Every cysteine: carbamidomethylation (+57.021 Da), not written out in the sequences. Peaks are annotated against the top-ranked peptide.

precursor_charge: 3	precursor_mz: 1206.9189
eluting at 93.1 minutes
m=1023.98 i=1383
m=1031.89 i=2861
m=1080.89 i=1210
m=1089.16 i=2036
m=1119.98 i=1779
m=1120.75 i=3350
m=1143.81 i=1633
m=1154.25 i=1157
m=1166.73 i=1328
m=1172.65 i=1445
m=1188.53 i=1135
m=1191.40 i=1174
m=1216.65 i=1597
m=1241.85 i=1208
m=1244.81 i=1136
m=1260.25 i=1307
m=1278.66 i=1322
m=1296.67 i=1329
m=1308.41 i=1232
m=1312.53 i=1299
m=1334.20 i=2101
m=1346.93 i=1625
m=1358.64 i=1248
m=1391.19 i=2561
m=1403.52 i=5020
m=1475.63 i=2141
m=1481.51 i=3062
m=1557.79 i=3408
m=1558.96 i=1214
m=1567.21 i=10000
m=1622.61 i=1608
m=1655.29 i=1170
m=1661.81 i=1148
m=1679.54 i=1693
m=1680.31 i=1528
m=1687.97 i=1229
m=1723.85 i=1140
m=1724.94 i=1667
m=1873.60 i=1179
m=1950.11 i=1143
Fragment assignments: 1312.53 is y11, 1475.63 is y12, 1622.61 is y13, 1723.85 is y14, 1031.89 is y17^2+, 1080.89 is y18^2+, 1346.93 is y23^2+, 1403.52 is y24^2+, 1567.21 is y27^2+, 1679.54 is y29^2+, 1119.98 is y29^3+, 1557.79 is b14, 1154.25 is b20^2+, 1481.51 is b26^2+, 1558.96 is b14 isotope
Putative IDs:
1) TCPKPDDLPFSTVVPLKTFYEPGEEITYSCK: 0.90
Modifications: only the fixed ones | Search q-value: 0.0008 | Measured neutral mass: 3617.735 Da

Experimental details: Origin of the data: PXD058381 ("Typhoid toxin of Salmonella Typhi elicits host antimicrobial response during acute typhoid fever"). The sample was taken from Homo sapiens. Plasma proteomics of human participants challenged with wild-type toxigenic or toxin-negative Salmonella Typhi, compared with uninfected baseline samples. The study asks which host proteins are released in response to typhoid toxin during bacteraemia. Conditions of this sample: material: blood plasma, immunodepleted of 14 abundant proteins. The proteins were cleaved with trypsin. The mass spectrometer used was LTQ Orbitrap Elite, with CID as the fragmentation method. Fragment tolerance: 0.5 m/z.